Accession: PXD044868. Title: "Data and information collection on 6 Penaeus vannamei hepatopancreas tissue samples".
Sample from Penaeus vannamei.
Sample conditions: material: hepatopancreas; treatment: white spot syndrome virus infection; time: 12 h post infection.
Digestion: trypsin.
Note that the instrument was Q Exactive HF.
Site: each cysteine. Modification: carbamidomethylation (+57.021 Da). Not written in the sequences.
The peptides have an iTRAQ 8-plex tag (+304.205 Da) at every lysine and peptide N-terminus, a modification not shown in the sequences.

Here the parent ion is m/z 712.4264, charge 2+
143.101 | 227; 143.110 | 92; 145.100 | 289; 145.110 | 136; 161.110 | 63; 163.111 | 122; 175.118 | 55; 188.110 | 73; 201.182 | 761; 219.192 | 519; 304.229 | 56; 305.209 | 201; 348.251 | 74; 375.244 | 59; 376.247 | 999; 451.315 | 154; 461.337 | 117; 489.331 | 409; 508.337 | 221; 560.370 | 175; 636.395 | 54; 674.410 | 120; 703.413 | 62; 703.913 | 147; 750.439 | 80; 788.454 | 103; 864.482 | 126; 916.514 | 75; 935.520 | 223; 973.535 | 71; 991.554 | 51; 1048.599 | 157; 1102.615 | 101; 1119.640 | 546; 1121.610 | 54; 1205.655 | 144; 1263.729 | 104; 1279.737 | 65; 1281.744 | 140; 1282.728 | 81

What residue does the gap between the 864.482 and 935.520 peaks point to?
The spacing of 71.038 matches alanine (A), whose residue mass is 71.037.

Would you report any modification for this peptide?
No.

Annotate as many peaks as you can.
305.209 → whole tag
348.251 → a1
376.247 → b1
451.315 → y1
461.337 → a2
489.331 → b2
508.337 → y2
560.370 → b3
636.395 → y3
674.410 → b4
703.413 → prec-H2O(2+)
703.913 → prec-NH3(2+)
750.439 → y4
788.454 → b5
864.482 → y5
916.514 → b6
935.520 → y6
973.535 → b7
1048.599 → y7

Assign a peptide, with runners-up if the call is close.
{"AIANNQGK": "99%"}

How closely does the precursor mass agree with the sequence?
The calculated m/z is 712.4275, so the error is -1.5 ppm.

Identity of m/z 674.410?
The peak at m/z 674.410 is assigned to b4, which represents the first 4 residues (AIAN), charge 1+.